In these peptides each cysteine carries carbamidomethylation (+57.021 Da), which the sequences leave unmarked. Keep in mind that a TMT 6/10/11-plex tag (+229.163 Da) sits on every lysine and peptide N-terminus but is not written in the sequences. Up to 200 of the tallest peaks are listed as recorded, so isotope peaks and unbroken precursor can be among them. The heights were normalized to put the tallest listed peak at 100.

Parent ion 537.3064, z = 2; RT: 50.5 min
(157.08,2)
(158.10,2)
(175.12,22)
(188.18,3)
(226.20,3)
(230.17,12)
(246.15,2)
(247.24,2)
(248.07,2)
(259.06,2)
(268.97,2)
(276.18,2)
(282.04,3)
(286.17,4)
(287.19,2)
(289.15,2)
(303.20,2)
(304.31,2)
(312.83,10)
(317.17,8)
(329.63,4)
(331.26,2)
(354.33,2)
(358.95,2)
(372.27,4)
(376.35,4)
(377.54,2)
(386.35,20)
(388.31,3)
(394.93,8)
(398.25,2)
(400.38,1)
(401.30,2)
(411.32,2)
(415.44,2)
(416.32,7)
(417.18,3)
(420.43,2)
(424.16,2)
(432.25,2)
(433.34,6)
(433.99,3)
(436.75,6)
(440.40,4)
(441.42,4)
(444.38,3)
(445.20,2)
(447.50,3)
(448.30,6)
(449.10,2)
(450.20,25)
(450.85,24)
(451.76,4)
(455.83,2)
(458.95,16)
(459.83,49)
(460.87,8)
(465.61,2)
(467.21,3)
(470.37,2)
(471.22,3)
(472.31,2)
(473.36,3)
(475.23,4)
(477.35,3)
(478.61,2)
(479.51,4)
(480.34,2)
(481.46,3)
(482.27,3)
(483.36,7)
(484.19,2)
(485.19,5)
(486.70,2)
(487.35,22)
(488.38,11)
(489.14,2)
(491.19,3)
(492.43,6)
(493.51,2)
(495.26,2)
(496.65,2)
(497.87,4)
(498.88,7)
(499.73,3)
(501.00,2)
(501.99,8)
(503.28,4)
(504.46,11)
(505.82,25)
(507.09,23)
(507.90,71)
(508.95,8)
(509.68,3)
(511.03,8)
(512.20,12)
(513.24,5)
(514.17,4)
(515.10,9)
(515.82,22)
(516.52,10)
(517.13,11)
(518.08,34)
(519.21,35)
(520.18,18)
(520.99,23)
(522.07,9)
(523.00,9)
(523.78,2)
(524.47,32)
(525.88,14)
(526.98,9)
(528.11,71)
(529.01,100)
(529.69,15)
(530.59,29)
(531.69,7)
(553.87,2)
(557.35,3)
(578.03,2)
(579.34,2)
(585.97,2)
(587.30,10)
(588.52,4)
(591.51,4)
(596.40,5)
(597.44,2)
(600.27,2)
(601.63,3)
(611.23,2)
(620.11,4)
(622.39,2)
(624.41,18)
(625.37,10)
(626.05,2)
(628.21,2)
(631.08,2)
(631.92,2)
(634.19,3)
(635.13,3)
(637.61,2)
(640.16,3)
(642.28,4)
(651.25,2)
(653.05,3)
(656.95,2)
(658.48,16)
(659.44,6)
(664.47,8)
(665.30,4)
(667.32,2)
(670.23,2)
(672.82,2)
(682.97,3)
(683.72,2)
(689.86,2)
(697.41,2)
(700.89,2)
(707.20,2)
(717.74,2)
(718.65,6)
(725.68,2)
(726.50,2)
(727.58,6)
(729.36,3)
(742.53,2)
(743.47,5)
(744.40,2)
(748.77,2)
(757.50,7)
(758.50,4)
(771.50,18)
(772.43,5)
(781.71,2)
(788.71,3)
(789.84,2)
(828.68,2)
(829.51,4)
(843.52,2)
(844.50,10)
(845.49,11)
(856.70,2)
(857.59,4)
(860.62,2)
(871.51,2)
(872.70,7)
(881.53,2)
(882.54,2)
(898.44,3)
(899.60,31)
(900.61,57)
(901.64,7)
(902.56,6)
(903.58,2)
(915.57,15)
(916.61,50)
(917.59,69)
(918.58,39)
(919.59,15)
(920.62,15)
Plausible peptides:
* SVAHFQR (90%)
Formula: C45[13C]4H77N14[15N]O12 | Theoretical neutral mass: 1072.5981 Da | Share of listed intensity explained: 16% | Organism: Homo sapiens | Stretches of unproven order: none
Interpreted peaks:
175.12,y1
303.20,y2
450.20,y3
587.30,y4
658.48,y5
317.17,b1
416.32,b2
487.35,b3
624.41,b4
771.50,b5
899.60,b6
882.54,b6-NH3
388.31,a2
528.11,precursor-H2O++
659.44,y5 isotope
772.43,b5 isotope

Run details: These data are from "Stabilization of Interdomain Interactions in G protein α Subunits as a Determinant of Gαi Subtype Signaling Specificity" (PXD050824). The sample analysed here came from Homo sapiens. Peptides were produced with trypsin as the protease. Acquisition details: instrument Orbitrap Fusion, fragmentation CID. Fragment masses are of low resolution, good to about 0.5 m/z.